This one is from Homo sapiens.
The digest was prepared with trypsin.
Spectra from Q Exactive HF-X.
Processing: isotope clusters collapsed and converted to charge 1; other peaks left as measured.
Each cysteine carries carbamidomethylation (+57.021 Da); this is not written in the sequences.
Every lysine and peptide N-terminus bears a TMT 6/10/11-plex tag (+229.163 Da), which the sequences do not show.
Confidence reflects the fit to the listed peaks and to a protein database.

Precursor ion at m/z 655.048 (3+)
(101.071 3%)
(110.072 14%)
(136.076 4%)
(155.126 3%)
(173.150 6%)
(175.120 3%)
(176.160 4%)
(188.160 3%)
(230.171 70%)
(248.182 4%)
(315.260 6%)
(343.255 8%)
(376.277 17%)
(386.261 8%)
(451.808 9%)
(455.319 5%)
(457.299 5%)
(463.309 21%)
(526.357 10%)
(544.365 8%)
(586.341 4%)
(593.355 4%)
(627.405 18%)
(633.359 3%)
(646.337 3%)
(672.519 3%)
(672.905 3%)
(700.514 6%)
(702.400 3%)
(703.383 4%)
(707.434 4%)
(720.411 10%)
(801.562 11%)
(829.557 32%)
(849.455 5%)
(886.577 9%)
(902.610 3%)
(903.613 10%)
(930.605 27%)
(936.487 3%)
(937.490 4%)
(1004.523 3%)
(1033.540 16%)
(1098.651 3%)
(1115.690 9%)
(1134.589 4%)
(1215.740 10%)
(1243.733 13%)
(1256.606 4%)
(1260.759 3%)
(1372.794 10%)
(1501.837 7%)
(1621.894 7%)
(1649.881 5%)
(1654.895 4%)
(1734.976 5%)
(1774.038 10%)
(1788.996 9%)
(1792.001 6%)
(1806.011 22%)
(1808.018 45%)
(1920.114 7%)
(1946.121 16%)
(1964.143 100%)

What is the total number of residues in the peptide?
11 amino acid residues.

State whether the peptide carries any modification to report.
No, none to report.

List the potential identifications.
IKETPSEQESK (99%)

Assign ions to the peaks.
376.277: y1, 463.309: y2, 720.411: y4, 849.455: y5, 936.487: y6, 1033.540: y7, 1134.589: y8, 343.255: b1, 700.514: b2, 829.557: b3, 930.605: b4, 1243.733: b7, 702.400: y4-H2O, 703.383: y4-NH3, 315.260: a1, 672.519: a2, 801.562: a3, 902.610: a4, 1215.740: a7, 101.071: imm(Q), 230.171: cleaved tag

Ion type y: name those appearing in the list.
y1, y2, y4, y5, y6, y7 and y8.